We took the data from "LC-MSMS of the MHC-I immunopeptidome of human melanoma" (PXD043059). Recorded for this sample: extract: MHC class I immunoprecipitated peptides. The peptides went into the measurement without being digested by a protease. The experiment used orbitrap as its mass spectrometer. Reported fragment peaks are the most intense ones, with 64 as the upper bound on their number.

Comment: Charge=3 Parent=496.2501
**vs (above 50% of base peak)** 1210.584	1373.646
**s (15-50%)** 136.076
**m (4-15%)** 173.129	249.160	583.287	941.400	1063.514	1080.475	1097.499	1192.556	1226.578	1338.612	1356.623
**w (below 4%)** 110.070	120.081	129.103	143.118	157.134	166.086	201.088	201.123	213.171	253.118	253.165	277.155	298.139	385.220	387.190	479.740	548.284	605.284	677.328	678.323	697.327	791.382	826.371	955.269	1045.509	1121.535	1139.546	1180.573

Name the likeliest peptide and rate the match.
1. IYLRDENSSRSF | 99%

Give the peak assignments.
120.081: F immonium
136.076: Y immonium
166.086: y1
249.160: a2
253.118: y2
277.155: b2
385.220: int LRD
548.284: int YLRD
583.287: y5
678.323: y11-H2O^2
697.327: y6
826.371: y7
941.400: y8
1080.475: y9-NH3
1097.499: y9
1210.584: y10
1356.623: y11-NH3
1373.646: y11

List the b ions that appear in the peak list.
b2.

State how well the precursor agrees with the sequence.
Calc. m/z 496.2477, error +4.9 ppm.